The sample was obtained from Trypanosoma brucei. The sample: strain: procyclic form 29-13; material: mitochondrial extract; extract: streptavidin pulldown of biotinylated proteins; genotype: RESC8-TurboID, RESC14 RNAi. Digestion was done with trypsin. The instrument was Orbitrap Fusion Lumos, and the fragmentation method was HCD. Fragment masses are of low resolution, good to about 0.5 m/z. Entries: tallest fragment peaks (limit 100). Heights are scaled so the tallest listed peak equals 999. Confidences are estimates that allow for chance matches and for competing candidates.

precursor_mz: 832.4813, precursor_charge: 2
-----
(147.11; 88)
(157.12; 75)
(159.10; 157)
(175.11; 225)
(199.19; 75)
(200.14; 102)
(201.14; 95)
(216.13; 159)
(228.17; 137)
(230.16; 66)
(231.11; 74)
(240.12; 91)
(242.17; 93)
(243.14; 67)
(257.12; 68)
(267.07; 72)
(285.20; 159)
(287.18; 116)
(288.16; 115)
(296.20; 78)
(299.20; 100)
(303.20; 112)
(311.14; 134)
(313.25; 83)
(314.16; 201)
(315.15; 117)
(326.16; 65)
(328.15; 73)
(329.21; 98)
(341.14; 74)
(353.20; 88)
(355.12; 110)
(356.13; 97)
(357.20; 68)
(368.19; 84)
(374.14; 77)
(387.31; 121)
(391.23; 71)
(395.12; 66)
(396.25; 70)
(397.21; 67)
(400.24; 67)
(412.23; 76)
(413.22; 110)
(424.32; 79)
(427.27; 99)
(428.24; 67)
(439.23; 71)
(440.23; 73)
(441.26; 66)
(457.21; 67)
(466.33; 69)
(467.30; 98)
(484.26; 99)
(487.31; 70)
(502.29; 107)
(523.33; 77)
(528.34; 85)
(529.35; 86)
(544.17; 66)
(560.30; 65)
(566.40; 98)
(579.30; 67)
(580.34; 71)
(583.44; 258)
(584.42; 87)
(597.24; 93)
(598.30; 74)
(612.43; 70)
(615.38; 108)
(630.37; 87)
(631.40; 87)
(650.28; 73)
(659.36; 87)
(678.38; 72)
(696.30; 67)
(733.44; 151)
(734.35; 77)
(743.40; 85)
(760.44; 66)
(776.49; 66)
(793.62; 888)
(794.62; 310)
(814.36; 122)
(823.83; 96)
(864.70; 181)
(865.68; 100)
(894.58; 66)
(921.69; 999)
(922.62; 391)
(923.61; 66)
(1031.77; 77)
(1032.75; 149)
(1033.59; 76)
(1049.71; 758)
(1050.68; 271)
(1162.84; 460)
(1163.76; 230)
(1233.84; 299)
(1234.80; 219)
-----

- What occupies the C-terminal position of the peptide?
  R, that is, arginine.

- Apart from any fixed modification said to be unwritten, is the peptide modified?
  Nope.

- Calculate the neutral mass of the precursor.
  It comes to 1662.948 Da, via (m/z − 1.00728) × 2.

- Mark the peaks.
  157.12 [y1-H2O]; 175.11 [y1]; 216.13 [b3]; 285.20 [b4-H2O]; 303.20 [b4]; 387.31 [y3]; 413.22 [b5-H2O]; 484.26 [b6-H2O]; 502.29 [b6]; 566.40 [y5-NH3]; 583.44 [y5]; 584.42 [y5 isotope]; 615.38 [b7]; 743.40 [b8]; 776.49 [y7-NH3]; 793.62 [y7]; 794.62 [y7 isotope]; 823.83 [parent-H2O 2+]; 864.70 [y8]; 865.68 [y8 isotope]; 921.69 [y9]; 922.62 [y9 isotope]; 1049.71 [y10]; 1050.68 [y10 isotope]; 1162.84 [y11]; 1163.76 [y11 isotope]; 1233.84 [y12]; 1234.80 [y12 isotope]

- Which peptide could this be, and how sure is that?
  GASSQALQGAPLPVVIR
Confidence: very high

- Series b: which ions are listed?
  b3, b4, b6, b7 and b8.

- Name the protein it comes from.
  Flagellar attachment zone protein 1 conserved domain-containing protein (Tb09.160.1160, Q38FS0), residues 225 to 241.

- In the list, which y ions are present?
  y1, y3, y5, y7, y8, y9, y10, y11 and y12.